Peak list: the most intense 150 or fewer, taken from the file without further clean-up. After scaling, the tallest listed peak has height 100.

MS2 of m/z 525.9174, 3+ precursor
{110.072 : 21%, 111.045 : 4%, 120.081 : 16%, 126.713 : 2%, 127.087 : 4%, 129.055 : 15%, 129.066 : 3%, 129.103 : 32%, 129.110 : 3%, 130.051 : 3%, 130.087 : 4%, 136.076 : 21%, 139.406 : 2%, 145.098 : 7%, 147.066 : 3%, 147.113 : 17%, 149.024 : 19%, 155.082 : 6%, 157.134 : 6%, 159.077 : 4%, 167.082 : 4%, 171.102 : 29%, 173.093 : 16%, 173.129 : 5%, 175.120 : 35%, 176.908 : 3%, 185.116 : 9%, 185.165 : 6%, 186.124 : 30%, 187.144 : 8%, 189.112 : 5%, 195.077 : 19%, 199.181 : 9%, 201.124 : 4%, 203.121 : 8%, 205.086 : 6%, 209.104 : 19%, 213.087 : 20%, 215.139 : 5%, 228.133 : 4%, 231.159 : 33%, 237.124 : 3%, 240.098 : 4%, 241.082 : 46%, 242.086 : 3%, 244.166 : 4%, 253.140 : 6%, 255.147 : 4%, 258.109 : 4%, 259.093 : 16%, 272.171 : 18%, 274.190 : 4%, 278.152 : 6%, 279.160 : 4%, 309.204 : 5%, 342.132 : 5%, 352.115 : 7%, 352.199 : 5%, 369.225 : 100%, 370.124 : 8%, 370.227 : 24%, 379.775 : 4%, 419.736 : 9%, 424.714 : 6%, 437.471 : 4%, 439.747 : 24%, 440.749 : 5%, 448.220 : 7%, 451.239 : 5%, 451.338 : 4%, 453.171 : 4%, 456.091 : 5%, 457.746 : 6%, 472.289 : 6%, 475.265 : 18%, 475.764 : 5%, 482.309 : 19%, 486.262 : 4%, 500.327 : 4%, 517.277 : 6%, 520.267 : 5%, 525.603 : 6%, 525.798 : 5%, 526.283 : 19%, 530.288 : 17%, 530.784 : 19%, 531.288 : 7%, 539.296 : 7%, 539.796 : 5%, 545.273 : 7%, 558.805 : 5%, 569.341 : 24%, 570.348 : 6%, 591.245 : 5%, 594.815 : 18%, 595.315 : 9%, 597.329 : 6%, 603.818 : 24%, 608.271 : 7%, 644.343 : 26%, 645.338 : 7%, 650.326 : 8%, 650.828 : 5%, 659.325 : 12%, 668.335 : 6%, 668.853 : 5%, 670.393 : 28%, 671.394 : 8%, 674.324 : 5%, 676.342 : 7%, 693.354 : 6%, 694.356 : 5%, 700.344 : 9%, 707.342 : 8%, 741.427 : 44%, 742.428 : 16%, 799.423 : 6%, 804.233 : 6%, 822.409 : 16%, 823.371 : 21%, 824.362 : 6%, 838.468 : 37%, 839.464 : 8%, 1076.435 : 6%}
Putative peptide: [-17.0265]-QEEEQAHATSLPPR [0.99]
Molecular formula: C66H102N20O25 | Backbone bonds with an ion: 12 of 13 | Residues the ladder does not order: Q1-E2
Fragment ions: 110.072 immonium H, 145.098 internal AT-CO, 155.082 internal AT-H2O, 173.093 internal AT, 173.129 internal SL-CO, 175.120 y1, 185.116 y3^2, 201.124 internal SL, 209.104 internal AH, 213.087 a2, 240.098 internal EQ-H2O, 241.082 b2, 242.086 b2 isotope, 255.147 y2-NH3, 258.109 internal EQ, 259.093 internal EE, 272.171 y2, 342.132 a3, 352.115 b3-H2O, 352.199 y3-NH3, 369.225 y3, 370.124 b3, 370.227 y3 isotope, 439.747 y8^2, 475.265 y9^2, 475.764 y9^2 isotope, 482.309 y4, 530.288 y10-H2O^2, 530.784 y10-NH3^2, 531.288 y10-NH3^2 isotope, 539.296 y10^2, 539.796 y10^2 isotope, 569.341 y5, 570.348 y5 isotope, 594.815 y11-H2O^2, 595.315 y11-H2O^2 isotope, 603.818 y11^2, 659.325 y12-H2O^2, 668.335 y12^2, 670.393 y6, 671.394 y6 isotope, 741.427 y7, 742.428 y7 isotope, 1076.435 b10-H2O

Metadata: Species sampled: Homo sapiens. Protease used: trypsin. Fragmentation type: HCD.